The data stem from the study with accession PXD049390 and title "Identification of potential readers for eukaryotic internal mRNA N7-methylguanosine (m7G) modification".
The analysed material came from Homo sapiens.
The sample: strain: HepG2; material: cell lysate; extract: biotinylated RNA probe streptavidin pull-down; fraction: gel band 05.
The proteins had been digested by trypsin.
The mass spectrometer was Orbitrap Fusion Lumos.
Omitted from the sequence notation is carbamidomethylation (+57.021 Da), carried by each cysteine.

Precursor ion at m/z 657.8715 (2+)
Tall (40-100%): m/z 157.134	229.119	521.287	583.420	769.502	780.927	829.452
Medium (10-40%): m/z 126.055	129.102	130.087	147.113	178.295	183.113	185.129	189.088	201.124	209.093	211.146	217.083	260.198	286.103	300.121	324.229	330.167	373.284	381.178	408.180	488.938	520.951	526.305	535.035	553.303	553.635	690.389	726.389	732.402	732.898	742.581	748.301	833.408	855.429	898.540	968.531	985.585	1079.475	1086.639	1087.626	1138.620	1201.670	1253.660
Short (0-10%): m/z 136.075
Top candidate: LDTSQ(deam)WPLLLK
Certainty: almost certain
Calculated monoisotopic mass: 1313.7231 Da | Protein: H/ACA ribonucleoprotein complex subunit DKC1 (DKC1, O60832) | Protein positions: 47-57 | Measured neutral mass: 1313.728 Da | Stretches of unproven order: P7-L8
Explained peaks: 129.10 (y1-H2O), 130.09 (y1-NH3), 147.11 (y1), 201.12 (a2), 229.12 (b2), 260.20 (y2), 324.23 (int PLL), 330.17 (b3), 373.28 (y3), 583.42 (y5), 769.50 (y6), 898.54 (y7), 985.59 (y8), 1086.64 (y9), 1201.67 (y10)